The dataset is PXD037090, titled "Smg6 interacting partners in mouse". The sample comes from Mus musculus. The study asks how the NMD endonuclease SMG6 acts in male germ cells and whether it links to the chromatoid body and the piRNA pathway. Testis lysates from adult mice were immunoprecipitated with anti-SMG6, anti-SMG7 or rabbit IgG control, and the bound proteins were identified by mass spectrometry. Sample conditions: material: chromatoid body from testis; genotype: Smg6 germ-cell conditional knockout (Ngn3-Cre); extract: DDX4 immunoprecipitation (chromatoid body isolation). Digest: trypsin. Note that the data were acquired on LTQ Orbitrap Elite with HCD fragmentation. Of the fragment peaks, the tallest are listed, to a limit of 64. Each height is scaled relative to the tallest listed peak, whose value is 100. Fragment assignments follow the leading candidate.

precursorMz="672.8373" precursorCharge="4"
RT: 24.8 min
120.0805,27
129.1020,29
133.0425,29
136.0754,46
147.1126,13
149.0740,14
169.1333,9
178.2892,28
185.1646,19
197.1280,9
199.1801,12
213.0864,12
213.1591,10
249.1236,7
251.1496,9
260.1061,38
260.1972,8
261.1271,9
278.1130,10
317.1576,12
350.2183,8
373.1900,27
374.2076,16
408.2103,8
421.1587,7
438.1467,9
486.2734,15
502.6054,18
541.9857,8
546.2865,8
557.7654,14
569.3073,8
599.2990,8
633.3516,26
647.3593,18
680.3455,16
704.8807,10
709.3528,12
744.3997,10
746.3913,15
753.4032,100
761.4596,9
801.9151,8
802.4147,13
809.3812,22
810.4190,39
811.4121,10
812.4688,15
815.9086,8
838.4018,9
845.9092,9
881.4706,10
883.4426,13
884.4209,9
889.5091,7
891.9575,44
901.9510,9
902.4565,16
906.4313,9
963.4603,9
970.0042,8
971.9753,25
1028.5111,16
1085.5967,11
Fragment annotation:
  147.1126 y1
  260.1972 y2
  633.3516 y5
  761.4596 y6
  889.5091 y7
  647.3593 y10^2+
  704.8807 y11^2+
  753.4032 y12^2+
  502.6054 y12^3+
  810.4190 y13^2+
  891.9575 y14^2+
  971.9753 y15^2+
  1028.5111 y16^2+
  260.1061 b2
  373.1900 b3
  486.2734 b4
  746.3913 b6
  906.4313 b7
  129.1020 y1-H2O
  744.3997 y12-H2O^2+
  801.9151 y13-NH3^2+
  883.4426 y14-NH3^2+
  963.4603 y15-NH3^2+
  569.3073 b5-CH4SO
  213.0864 PD internal
  261.1271 IM(ox) internal
  278.1130 YN internal
  374.2076 LIM(ox) internal
  421.1587 M(ox)LC(cam) internal
  438.1467 C(cam)YN internal
  120.0805 immonium F
  133.0425 immonium C(cam)
  136.0754 immonium Y
  802.4147 y13-NH3^2+ M+1
Sequence: MQLIM(ox)LC(cam)YNPDFEKQKPEFLK
Reliability: high
Monoisotopic mass: 2687.3161 Da
Backbone bonds with an ion: 15 of 20
Protein: Glutathione S-transferase Mu 1 (Gstm1, P10649)
Residues: 109-129
Protein's organism: Mus musculus
Observed mass: 2687.320 Da
Stretches of unproven order: M1-Q2, F12-K14, P17-F19